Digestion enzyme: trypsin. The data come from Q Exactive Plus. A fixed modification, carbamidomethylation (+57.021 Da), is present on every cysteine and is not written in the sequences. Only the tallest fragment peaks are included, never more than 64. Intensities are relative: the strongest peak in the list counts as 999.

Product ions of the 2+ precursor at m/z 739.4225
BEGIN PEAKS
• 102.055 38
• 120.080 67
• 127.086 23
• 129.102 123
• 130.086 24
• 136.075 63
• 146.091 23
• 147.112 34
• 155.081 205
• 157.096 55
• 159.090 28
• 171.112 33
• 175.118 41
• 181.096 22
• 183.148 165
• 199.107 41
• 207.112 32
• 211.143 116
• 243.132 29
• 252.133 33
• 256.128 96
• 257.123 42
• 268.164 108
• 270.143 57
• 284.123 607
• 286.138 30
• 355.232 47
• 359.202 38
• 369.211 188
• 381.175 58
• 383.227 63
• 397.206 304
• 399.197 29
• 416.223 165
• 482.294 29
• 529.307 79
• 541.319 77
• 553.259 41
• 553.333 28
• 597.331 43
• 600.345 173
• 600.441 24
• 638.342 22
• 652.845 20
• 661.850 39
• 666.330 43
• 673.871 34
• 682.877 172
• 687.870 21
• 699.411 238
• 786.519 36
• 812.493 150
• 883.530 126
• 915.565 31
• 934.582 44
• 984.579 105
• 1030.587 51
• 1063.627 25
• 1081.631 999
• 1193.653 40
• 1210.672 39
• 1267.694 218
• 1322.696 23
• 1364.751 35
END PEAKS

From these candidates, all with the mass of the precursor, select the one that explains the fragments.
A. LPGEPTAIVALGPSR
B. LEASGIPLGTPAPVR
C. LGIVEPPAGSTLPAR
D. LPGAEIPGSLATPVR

A
How many b and y ions match? 18 for A, 4 for B, 4 for C and 7 for D.

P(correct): 0.99
Marked peaks: 175.118 -> y1 | 359.202 -> y3 | 416.223 -> y4 | 529.307 -> y5 | 600.345 -> y6 | 699.411 -> y7 | 812.493 -> y8 | 883.530 -> y9 | 984.579 -> y10 | 1081.631 -> y11 | 541.319 -> y11^2 | 1210.672 -> y12 | 1267.694 -> y13 | 1364.751 -> y14 | 682.877 -> y14^2 | 211.143 -> b2 | 268.164 -> b3 | 397.206 -> b4 | 399.197 -> y4-NH3 | 1063.627 -> y11-H2O | 1193.653 -> y12-NH3 | 597.331 -> y12-NH3^2 | 673.871 -> y14-H2O^2 | 183.148 -> a2 | 369.211 -> a4 | 127.086 -> internal PG-CO | 155.081 -> internal PG | 171.112 -> internal VA | 181.096 -> internal PT-H2O | 199.107 -> internal PT | 252.133 -> internal PTA-H2O | 270.143 -> internal PTA | 284.123 -> internal PGE | 355.232 -> internal AIVA | 381.175 -> internal PGEP | 383.227 -> internal PTAI | 482.294 -> internal PTAIV | 553.259 -> internal PGEPTA | 553.333 -> internal PTAIVA | 102.055 -> imm E